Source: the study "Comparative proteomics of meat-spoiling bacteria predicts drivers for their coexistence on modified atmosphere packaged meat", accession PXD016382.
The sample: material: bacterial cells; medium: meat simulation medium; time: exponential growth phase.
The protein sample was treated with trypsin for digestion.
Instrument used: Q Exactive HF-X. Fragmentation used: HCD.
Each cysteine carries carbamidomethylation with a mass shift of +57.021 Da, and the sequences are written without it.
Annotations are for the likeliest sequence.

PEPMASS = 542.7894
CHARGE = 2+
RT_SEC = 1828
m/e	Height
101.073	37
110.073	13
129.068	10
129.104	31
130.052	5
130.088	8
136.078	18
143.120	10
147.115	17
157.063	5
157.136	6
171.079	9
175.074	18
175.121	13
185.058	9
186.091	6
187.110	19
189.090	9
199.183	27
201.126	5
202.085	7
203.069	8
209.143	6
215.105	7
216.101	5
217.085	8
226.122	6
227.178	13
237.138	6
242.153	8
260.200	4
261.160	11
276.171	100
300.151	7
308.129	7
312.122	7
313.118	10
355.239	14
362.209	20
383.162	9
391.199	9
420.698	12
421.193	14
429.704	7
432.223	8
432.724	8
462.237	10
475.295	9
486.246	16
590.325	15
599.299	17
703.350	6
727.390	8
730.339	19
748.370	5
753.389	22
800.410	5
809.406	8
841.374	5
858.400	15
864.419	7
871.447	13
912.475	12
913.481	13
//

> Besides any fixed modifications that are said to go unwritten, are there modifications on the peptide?
Yes. Modification list: deamidation on N7.

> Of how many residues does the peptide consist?
A total of 9 residues.

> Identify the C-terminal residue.
Arginine, written R.

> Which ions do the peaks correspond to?
y1 175.121; y2 276.171; y3 391.199; y4 462.237; y5 599.299; y5²⁺ 300.151; y6 730.339; y7 858.400; y7²⁺ 429.704; y8²⁺ 486.246; b2 227.178; b3 355.239; b7 809.406; y7-NH3 841.374; y7-H2O²⁺ 420.698; y7-NH3²⁺ 421.193; a2 199.183; Q immonium 101.073; H immonium 110.073

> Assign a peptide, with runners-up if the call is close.
ILQMHAN(deam)TR 99%

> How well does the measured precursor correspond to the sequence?
The theoretical value, m/z 542.7820, yields a relative error of +13.6 ppm.